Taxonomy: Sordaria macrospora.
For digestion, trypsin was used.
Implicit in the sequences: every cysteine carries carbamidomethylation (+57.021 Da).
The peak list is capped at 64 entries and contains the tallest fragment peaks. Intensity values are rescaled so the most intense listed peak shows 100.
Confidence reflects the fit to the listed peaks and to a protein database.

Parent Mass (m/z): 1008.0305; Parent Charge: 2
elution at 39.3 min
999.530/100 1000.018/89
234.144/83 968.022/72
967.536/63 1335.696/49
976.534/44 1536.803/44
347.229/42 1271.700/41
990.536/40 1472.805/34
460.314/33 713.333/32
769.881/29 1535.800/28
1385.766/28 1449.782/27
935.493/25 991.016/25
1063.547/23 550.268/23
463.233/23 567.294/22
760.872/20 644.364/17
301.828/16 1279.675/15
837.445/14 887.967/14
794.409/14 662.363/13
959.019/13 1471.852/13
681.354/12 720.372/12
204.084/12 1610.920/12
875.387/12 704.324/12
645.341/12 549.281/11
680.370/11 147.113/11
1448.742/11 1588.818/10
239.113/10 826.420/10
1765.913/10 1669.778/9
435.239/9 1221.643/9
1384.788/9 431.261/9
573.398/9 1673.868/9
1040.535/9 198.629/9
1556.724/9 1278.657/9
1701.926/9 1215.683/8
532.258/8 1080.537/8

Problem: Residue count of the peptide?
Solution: The peptide has 21 residues.

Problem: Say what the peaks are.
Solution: y(1)+ = 147.113; y(2)+ = 234.144; y(3)+ = 347.229; y(4)+ = 460.314; y(5)+ = 573.398; y(13)+ = 1221.643; y(14)+ = 1278.657; y(15)+ = 1335.696; y(17)+ = 1535.800; b(5)+ = 567.294; b(6)+ = 680.370; b(8)+ = 794.409; b(12)+ = 1080.537; y(20)-NH3++ = 935.493; b(4)-NH3+ = 463.233; b(5)-H2O+ = 549.281; b(5)-NH3+ = 550.268; b(6)-H2O+ = 662.363; b(7)-NH3+ = 720.372; b(12)-NH3++ = 532.258; b(16)-NH3++ = 713.333; b(17)-NH3++ = 769.881; b(18)-NH3++ = 826.420; parent-NH3++ = 999.530; int(TH) = 239.113; y(17)+ isotope = 1536.803

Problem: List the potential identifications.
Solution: QITHSLGGGTGAGM[Oxidation]GTLLISK
How sure: 99%
Other candidates: none in contention

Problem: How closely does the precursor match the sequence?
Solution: The error is -2.6 ppm relative to the theoretical m/z of 1008.0331.

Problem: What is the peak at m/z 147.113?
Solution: The ion observed at m/z 147.113 is y(1)+. It represents the last residue (K), charge 1+.

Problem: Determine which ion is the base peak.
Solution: The m/z 999.530 peak is parent-NH3++, meaning the whole peptide after loss of ammonia.

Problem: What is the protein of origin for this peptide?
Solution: Tubulin beta chain (SMACR_00640, A0A8S8ZB69), residues 88 to 108; the same sequence is also encoded elsewhere (other genes: 1).